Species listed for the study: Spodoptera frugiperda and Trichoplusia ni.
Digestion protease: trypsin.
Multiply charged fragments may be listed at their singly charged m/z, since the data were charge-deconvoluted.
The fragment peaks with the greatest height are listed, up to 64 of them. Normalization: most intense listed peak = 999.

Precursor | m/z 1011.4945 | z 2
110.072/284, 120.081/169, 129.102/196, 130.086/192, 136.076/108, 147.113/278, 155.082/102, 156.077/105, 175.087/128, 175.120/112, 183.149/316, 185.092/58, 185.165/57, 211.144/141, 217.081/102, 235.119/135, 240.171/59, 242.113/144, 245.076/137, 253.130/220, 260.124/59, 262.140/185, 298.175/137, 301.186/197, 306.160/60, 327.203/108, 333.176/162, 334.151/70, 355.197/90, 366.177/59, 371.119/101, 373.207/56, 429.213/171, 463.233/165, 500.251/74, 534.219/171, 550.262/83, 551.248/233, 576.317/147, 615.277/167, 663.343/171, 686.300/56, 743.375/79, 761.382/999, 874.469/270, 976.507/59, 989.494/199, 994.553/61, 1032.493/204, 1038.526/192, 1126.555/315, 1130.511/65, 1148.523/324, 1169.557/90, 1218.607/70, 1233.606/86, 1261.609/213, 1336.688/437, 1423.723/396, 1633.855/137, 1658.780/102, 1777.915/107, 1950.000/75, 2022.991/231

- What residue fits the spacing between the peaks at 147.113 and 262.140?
  The difference is 115.027, which corresponds to aspartate (D), residue mass 115.027.

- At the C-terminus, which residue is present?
  Lysine, symbol K.

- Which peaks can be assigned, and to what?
  H immonium at 110.072, y1-H2O at 129.102, y1-NH3 at 130.086, y1 at 147.113, int(GP) at 155.082, int(PI-CO) at 183.149, int(SP) at 185.092, int(PI) at 211.144, a2 at 217.081, int(SGP) at 242.113, b2 at 245.076, y2 at 262.140, int(PIS) at 298.175, y3 at 333.176, int(SGPI) at 355.197, int(LHD) at 366.177, b4-H2O at 371.119, int(PLW[Dioxidation]) at 429.213, int(PLHD) at 463.233, int(PLW[Dioxidation]A) at 500.251, y4-NH3 at 534.219, y4 at 551.248, int(PLHDI) at 576.317, int(PLW[Dioxidation]AD) at 615.277, b7 at 686.300, y6-H2O at 743.375, y6 at 761.382, y7 at 874.469, y8 at 989.494, y9 at 1126.555, b11-H2O at 1130.511, b11 at 1148.523, a12 at 1233.606, b12 at 1261.609, y11 at 1336.688, y12 at 1423.723, y14 at 1633.855, y16 at 1777.915

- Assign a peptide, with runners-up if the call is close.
  DESGPISPLHDIPLW[Dioxidation]ADK
Confidence: highly likely, 90%

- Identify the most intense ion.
  mz=761.382; ion=y6; description=the last 6 residues (PLWADK), charge 1+

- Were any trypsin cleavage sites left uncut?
  There are none.